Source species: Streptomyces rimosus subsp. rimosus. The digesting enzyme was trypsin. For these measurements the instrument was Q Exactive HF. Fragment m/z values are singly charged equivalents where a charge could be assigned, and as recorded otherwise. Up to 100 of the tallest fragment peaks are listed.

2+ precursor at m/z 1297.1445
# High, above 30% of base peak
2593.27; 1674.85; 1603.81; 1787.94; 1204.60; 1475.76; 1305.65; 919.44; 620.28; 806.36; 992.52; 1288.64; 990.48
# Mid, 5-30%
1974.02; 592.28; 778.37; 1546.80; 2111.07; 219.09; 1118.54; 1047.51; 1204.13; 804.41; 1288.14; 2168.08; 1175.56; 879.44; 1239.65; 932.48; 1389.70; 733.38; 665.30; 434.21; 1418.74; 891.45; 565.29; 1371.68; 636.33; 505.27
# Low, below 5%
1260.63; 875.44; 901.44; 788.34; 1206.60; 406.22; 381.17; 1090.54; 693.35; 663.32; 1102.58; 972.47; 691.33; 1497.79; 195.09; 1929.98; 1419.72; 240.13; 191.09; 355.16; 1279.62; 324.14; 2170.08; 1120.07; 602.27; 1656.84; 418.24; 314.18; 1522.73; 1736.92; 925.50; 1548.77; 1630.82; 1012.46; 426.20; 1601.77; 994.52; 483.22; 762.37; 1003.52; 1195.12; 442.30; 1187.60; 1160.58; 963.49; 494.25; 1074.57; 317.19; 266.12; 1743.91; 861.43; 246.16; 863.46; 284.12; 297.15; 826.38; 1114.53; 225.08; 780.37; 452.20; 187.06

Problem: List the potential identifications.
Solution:
- DAPAAGHWLAGAGITPDLTLC[Carbamidomethyl]STAAR, confident

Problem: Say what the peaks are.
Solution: 246.16 is y2, 317.19 is y3, 418.24 is y4, 505.27 is y5, 665.30 is y6, 879.44 is y8, 992.52 is y9, 1204.60 is y11, 1305.65 is y12, 1418.74 is y13, 1475.76 is y14, 1546.80 is y15, 1603.81 is y16, 1674.85 is y17, 1787.94 is y18, 1974.02 is y19, 2111.07 is y20, 2168.08 is y21, 1120.07 is y22(2+), 1204.13 is y24(2+), 1239.65 is y25(2+), 284.12 is b3, 355.16 is b4, 426.20 is b5, 483.22 is b6, 620.28 is b7, 806.36 is b8, 919.44 is b9, 990.48 is b10, 1047.51 is b11, 1118.54 is b12, 1175.56 is b13, 1288.64 is b14, 1389.70 is b15, 1601.77 is b17, 861.43 is y8-H2O, 1090.54 is y10-NH3, 1656.84 is y17-H2O, 1195.12 is y24-H2O(2+), 602.27 is b7-H2O, 788.34 is b8-H2O, 901.44 is b9-H2O, 972.47 is b10-H2O, 1371.68 is b15-H2O, 592.28 is a7, 778.37 is a8, 891.45 is a9, 1288.14 is p-H2O(2+), 2593.27 is p, 195.09 is GH internal, 240.13 is APA internal, 266.12 is AGH internal, 297.15 is PAAG internal, 324.14 is HW internal, 381.17 is GHW internal, 434.21 is PAAGH internal, 452.20 is AGHW internal, 494.25 is GHWL internal

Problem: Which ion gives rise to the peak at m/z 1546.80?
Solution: The annotation at m/z 1546.80 is y15, which stands for the last 15 residues (AGITPDLTLCSTAAR), charge 1+.